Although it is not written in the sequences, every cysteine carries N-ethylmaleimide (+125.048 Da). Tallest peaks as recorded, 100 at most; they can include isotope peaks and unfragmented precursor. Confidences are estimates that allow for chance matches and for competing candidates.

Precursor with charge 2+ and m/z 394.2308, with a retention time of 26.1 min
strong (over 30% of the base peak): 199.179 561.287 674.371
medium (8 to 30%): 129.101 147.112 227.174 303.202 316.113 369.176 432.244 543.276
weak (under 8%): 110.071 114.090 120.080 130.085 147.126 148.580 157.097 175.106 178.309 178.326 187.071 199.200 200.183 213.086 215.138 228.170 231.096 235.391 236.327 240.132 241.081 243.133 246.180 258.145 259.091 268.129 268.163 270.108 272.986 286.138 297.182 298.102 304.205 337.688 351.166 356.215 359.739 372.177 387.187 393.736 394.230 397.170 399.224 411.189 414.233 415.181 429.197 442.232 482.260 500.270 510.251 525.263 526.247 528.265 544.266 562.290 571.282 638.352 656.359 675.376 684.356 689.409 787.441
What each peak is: 147.11 y(1) +K; 246.18 y(2) +V; 303.20 y(3) +G; 432.24 y(4) +E; 561.29 y(5) +E; 674.37 y(6) +I; 337.69 y(6)(2+); 227.17 b(2) +LI; 356.22 b(3) +E; 129.10 y(1)-H2O; 130.09 y(1)-NH3; 228.17 y(2)-H2O; 414.23 y(4)-H2O; 543.28 y(5)-H2O; 656.36 y(6)-H2O; 199.18 a(2); 394.23 precursor(2+); 157.10 internal GV; 187.07 internal EG; 215.14 internal IE-CO; 231.10 internal EE-CO; 241.08 internal EE-H2O; 243.13 internal IE; 259.09 internal EE; 268.13 internal EGV-H2O; 286.14 internal EGV; 298.10 internal EEG-H2O; 316.11 internal EEG; 372.18 internal IEE; 415.18 internal EEGV; 429.20 internal IEEG; 200.18 a(2) 13C; 304.21 y(3) 13C; 562.29 y(5) 13C; 675.38 y(6) 13C
Suggested sequence: LIEEGVK
Confidence in the match: 90%
Modifications: none; Formula: C35H62N8O12; Theoretical neutral mass: 786.4487 Da; Explained intensity: 90%; Cleavages seen: 6 of 6; Neutral mass: 786.447 Da

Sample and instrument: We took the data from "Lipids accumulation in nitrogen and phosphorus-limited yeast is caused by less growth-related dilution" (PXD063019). Species listed for the study: Yarrowia lipolytica and Rhodotorula toruloides. Experimental condition: strain: IFO0880; material: cells; method: label-free data-dependent acquisition, Orbitrap Fusion Lumos. Peptides were generated by digestion with trypsin. Acquired with HCD fragmentation.